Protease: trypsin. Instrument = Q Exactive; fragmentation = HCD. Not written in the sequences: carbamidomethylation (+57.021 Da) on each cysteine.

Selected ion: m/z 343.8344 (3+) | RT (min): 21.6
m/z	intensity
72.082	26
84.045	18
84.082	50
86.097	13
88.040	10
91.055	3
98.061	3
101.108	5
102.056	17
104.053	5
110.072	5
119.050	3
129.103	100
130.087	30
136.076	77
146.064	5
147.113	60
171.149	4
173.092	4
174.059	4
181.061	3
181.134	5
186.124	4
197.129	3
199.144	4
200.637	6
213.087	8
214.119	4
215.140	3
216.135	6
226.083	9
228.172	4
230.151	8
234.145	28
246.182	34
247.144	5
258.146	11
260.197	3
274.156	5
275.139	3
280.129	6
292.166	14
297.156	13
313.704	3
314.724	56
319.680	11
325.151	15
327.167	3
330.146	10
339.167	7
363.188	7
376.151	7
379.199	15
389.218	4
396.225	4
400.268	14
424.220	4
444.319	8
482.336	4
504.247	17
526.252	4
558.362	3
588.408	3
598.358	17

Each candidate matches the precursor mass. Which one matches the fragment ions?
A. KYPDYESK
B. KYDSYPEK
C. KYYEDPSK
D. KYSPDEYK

A (KYPDYESK). b and y ions matched: 7 for A, 2 for B, 3 for C and 3 for D.

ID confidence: confident, 99%
Peak assignments: 84.045 -> immonium E-H2O | 84.082 -> immonium K-NH3 | 88.040 -> immonium D | 101.108 -> a1 | 102.056 -> immonium E | 129.103 -> y1-H2O | 130.087 -> y1-NH3 | 136.076 -> immonium Y | 147.113 -> y1 | 173.092 -> y3-H2O(2+) | 216.135 -> y2-H2O | 234.145 -> y2 | 274.156 -> b2-H2O | 275.139 -> b2-NH3 | 292.166 -> b2 | 325.151 -> b5-H2O(2+) | 363.188 -> y3 | 376.151 -> int YPD | 389.218 -> b3 | 504.247 -> b4 | 526.252 -> y4